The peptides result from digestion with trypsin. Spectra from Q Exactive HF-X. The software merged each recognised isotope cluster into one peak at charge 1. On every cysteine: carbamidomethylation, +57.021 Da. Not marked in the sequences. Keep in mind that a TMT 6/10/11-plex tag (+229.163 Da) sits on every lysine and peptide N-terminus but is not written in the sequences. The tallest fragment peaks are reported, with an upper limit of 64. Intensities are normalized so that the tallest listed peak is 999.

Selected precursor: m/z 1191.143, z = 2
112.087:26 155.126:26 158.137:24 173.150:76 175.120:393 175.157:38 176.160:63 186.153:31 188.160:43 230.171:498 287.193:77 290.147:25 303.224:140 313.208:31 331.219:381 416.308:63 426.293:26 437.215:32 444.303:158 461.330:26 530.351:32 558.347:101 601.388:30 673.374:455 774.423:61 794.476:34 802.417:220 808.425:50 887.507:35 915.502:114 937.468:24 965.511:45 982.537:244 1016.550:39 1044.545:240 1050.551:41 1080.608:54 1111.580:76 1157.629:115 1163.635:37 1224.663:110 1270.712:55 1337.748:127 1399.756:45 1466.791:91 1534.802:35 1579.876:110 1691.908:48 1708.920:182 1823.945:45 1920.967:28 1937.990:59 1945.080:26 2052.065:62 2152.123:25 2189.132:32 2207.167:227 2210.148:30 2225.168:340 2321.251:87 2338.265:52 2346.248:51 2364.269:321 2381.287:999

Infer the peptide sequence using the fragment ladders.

The precursor is at m/z 1191.143, its charge is 2+, and its neutral mass is 2380.271 Da.

For the y series, read from the C-terminus and start from water plus a proton (19.018):
y1 175.120: +156.102 = R
y2 290.147: +115.027 = D
y3 437.215: +147.068 = F
y4 794.476: +357.261 = K(+229.16)
y6 982.537: +188.061 = a gap that could be G + M, or S + T
y7 1111.580: +129.043 = E
y8 1224.663: +113.083 = L/I
y9 1337.748: +113.085 = L/I
y10 1466.791: +129.043 = E
y11 1579.876: +113.085 = L/I
y12 1708.920: +129.044 = E
y13 1823.945: +115.025 = D
y14 1937.990: +114.045 = N
How far from the last y ion to MH+? 443.29 = a gap that could be L/I + T, after taking off the terminal +229.16

Series: b; read from: N-terminus; start: a proton (1.007):
b1 331.219: +330.212 = T with the terminal +229.16
b2 444.303: +113.084 = L/I
b3 558.347: +114.044 = N
b4 673.374: +115.027 = D
b5 802.417: +129.043 = E
b6 915.502: +113.085 = L/I
b7 1044.545: +129.043 = E
b8 1157.629: +113.084 = L/I
b9 1270.712: +113.083 = L/I
b10 1399.756: +129.044 = E
b ion 1945.080: +545.324 = a gap (residues unknown)
b ion 2207.167: +262.087 = a gap that could be D + F, or M + M
From the last b ion to the whole peptide (MH+, less water): 156.10 = R

Putting the steps together: TLNDELELLE<gap 188.061>KFDR. This is not a full sequence. L = Leu or Ile.

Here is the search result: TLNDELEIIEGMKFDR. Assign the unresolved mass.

188.061 = GM (calculated 188.062)
Calculated mass 2380.271 Da; observed 2380.271 Da.

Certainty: 99%
Ions assigned:
175.120: y1 +R
290.147: y2 +D
437.215: y3 +F
794.476: y4 +K
982.537: y6 +GM
1111.580: y7 +E
1224.663: y8 +I
1337.748: y9 +I
1466.791: y10 +E
1579.876: y11 +L
1708.920: y12 +E
1823.945: y13 +D
1937.990: y14 +N
331.219: b1 +T
444.303: b2 +L
558.347: b3 +N
673.374: b4 +D
802.417: b5 +E
915.502: b6 +L
1044.545: b7 +E
1157.629: b8 +I
1270.712: b9 +I
1399.756: b10 +E
1945.080: b13 +GMK
2207.167: b15 +FD
965.511: y6-17
1691.908: y12-17
1920.967: y14-17
426.293: b2-18
303.224: a1
416.308: a2
530.351: a3
774.423: a5
887.507: a6
1016.550: a7
2381.287: precursor
112.087: immonium R-17
230.171: cleaved tag